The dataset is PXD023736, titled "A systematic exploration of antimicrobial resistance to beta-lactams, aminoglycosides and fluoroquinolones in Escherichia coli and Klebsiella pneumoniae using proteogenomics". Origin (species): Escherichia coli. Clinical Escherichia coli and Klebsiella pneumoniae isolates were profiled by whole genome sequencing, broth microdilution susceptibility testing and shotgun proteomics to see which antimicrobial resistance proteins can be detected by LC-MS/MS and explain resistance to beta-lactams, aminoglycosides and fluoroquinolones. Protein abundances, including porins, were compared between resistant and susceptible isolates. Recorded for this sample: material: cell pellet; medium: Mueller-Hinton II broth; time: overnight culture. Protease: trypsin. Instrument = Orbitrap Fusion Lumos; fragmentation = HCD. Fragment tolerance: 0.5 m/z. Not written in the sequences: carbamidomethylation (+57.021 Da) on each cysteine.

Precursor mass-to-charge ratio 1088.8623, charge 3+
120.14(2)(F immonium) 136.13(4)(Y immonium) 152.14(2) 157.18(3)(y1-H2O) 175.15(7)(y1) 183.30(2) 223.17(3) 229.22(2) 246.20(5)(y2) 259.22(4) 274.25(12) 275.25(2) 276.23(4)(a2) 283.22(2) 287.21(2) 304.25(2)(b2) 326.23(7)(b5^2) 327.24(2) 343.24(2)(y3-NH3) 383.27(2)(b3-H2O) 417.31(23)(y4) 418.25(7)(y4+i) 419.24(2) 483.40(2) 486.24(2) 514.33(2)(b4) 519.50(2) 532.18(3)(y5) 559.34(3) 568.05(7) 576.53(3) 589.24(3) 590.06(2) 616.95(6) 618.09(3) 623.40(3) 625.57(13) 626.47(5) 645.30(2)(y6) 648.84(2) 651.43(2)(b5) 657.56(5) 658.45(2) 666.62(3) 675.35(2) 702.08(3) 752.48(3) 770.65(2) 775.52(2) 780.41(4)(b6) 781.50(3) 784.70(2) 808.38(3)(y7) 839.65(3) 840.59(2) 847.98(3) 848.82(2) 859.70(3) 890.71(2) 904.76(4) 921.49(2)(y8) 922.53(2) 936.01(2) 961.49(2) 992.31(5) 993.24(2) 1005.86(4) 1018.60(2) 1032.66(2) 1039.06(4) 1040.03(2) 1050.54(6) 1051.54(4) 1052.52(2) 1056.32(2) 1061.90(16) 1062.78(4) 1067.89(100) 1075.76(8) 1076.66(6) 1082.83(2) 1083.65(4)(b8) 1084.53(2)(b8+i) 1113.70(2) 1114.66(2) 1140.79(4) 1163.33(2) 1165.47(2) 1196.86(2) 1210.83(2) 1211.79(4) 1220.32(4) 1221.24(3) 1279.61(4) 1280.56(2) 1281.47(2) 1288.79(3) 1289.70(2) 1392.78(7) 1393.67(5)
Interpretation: RFPLHEM(ox)RDDVAFQIIN(deam)DELYLDGNAR (55%) / RFPLHEM(ox)RDDVAFQIINDELYLDGNAR via the M+1 peak (20%) / RFPLHEM(ox)RDDVAFQ(deam)IINDELYLDGNAR (10%)